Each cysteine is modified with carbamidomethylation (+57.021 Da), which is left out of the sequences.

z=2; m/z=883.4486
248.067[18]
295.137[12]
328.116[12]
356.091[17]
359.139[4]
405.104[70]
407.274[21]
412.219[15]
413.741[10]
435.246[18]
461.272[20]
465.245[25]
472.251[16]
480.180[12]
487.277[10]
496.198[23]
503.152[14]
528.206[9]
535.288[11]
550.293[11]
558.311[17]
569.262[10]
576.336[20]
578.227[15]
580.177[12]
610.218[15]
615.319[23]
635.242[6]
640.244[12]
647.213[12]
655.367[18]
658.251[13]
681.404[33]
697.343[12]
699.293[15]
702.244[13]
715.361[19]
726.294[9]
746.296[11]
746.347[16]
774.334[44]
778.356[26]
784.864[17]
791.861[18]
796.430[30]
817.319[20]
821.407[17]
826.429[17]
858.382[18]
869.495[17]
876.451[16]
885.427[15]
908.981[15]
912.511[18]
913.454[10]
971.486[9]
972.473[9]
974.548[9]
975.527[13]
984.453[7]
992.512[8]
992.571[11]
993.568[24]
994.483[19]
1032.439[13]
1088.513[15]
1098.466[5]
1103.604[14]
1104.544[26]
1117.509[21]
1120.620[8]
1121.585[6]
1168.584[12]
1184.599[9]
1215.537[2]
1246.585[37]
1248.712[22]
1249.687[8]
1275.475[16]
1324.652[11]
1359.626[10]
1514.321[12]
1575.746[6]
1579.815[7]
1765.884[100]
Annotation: y7 at 796.430; y9 +PV at 992.571; y10 +Q at 1120.620; y11 +K at 1248.712; y12++ +I at 681.404; b3 +DCE at 405.104; b6 +IKQ at 774.334; b12 at 1359.626; y9-NH3 at 975.527; y10-NH3 at 1103.604; a2 at 248.067; a6 at 746.347; parent at 1765.884
Proposed sequence: DCEIKQPVFGANFIK, probability 0.90
Calculated monoisotopic mass: 1764.8869 Da
Precursor mass error: -2.4 ppm
Neutral mass: 1764.883 Da
Order not shown by the fragments: D1-E3, P7-V8, F9-N12, F13-K15

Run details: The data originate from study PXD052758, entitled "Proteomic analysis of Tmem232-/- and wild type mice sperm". Sample organism: Mus musculus. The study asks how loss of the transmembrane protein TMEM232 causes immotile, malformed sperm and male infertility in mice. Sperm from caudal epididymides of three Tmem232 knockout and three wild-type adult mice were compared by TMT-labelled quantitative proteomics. Sample conditions: material: sperm from caudal epididymis; time: 8 weeks old; multiplexed genotypes: Tmem232 knockout and wild type. The protein sample was treated with trypsin for digestion. The peptides were measured on timsTOF Pro. Multiply charged fragments may be listed at their singly charged m/z, since the data were charge-deconvoluted.